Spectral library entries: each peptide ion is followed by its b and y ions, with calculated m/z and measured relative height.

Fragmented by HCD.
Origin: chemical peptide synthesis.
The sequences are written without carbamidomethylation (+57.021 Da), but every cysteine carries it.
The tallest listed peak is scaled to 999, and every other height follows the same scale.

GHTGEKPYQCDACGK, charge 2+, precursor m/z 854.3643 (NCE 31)
147.1128	45 = y(1)
195.0876	774 = b(2)
204.1343	236 = y(2)
296.1353	445 = b(3)
353.1568	95 = b(4)
364.1649	380 = y(3)
435.2020	357 = y(4)
482.1994	401 = b(5)
550.2290	125 = y(5)
610.2944	348 = b(6)
613.7682	32 = y(10)++
637.2670	38 = b(11)++
672.7855	69 = b(12)++
706.8003	35 = y(12)++
710.2596	205 = y(6)
752.8008	66 = b(13)++
757.3242	304 = y(13)++
781.3116	35 = b(14)++
825.8536	65 = y(14)++
838.3182	88 = y(7)
870.4105	69 = b(8)
998.4690	79 = b(9)
1001.3815	65 = y(8)
1098.4343	999 = y(9)
1158.4996	42 = b(10)
1226.5293	190 = y(10)
1273.5266	142 = b(11)
1344.5637	110 = b(12)
1355.5719	49 = y(11)
1412.5933	193 = y(12)
1504.5944	39 = b(13)
1513.6410	170 = y(13)

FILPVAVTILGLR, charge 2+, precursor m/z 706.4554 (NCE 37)
175.1190	82 = y(1)
261.1598	476 = b(2)
288.2030	9 = y(2)
345.2245	61 = y(3)
374.2438	16 = b(3)
386.2580	4 = y(7)++
458.3085	62 = y(4)
471.2966	6 = b(4)
519.8372	40 = y(10)++
571.3926	63 = y(5)
672.4403	277 = y(6)
771.5087	222 = y(7)
842.5458	575 = y(8)
941.6143	219 = y(9)
1038.6670	999 = y(10)
1151.7511	147 = y(11)

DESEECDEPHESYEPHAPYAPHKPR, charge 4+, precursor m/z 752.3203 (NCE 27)
245.0768	507 = b(2)
332.1089	111 = b(3)
483.2694	112 = y(8)++
518.7880	93 = y(9)++
590.1940	45 = b(5)
634.3784	51 = y(5)
635.8438	220 = y(11)++
671.6624	155 = y(17)+++
700.3651	38 = y(12)++
753.0189	461 = y(19)+++
806.3624	221 = y(20)+++
825.4128	68 = y(14)++
849.3766	354 = y(21)+++
889.9341	61 = y(15)++
892.3908	218 = y(22)+++
921.4015	999 = y(23)+++
965.5316	346 = y(8)
1006.9899	140 = y(17)++

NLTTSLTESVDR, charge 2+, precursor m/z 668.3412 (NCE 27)
175.1190	97 = y(1)
228.1343	508 = b(2)
290.1459	55 = y(2)
329.1819	145 = b(3)
476.2463	112 = y(4)
554.7776	39 = y(10)++
605.2889	144 = y(5)
706.3366	405 = y(6)
819.4207	215 = y(7)
906.4527	394 = y(8)
1007.5004	662 = y(9)
1108.5481	999 = y(10)

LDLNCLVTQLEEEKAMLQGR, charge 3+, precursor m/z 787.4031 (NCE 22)
229.1183	248 = b(2)
342.2024	144 = b(3)
456.2453	144 = b(4)
473.2831	54 = y(4)
531.2740	91 = y(9)++
595.7953	102 = y(10)++
616.2759	141 = b(5)
652.3373	763 = y(11)++
675.3607	58 = y(6)
716.3666	188 = y(12)++
729.3600	83 = b(6)
766.8905	999 = y(13)++
816.4247	659 = y(14)++
828.4284	121 = b(7)
872.9667	444 = y(15)++
952.9821	562 = y(16)++
1010.0035	481 = y(17)++
1057.5347	69 = b(9)
1066.5455	328 = y(18)++
1124.0591	186 = y(19)++
1170.6188	50 = b(10)